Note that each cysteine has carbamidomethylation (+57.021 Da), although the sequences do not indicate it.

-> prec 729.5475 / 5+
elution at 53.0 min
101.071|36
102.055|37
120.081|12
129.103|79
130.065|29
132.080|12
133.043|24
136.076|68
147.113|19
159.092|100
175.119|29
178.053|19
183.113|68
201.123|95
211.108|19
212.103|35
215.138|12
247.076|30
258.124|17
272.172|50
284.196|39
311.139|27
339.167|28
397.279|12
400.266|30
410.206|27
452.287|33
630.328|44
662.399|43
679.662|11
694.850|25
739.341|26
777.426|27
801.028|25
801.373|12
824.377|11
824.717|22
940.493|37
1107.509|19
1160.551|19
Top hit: EVQKYPNAELAWCQEEHKNQGYYDYVKPR via the M+1 peak
ID confidence: highly likely, 85%
Alternative assignments: other (less likely, 15%)
Modifications: only the fixed ones
Formula: C163H236N44O50S
Monoisotopic mass: 3641.6998 Da
Explained intensity: 59%
From protein: 2-oxoglutarate dehydrogenase complex component E1 (OGDH, Q02218)
Position in protein: 944-972
Taxon: Homo sapiens
Measured neutral mass: 3642.701 Da (M+1 peak)
Stretches of unproven order: E1-L10, A11-W12, C13-Y22, Y25-V26
What each peak is: 101.071 (Imm-Q) | 102.055 (a(1)) | 133.043 (Imm-C(cam)) | 136.076 (Imm-Y) | 159.092 (Imm-W) | 175.119 (y(1)) | 201.123 (a(2)) | 211.108 (b(2)-H2O) | 212.103 (internal PN) | 258.124 (internal AW) | 272.172 (y(2)) | 339.167 (b(3)-H2O) | 400.266 (y(3)) | 630.328 (b(5)-H2O) | 662.399 (y(5)) | 777.426 (y(6)) | 824.377 (y(19) 3+) | 824.717 (y(19) 3+ iso1) | 940.493 (y(7)) | 1107.509 (y(17) 2+)

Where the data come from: The biological source of the sample is Homo sapiens. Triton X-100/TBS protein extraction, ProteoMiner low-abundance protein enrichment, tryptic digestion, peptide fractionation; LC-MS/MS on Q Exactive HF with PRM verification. The sample: material: colon tissue; method: LC-MS/MS, Q Exactive HF. The peptides result from digestion with trypsin. Fragmentation | HCD.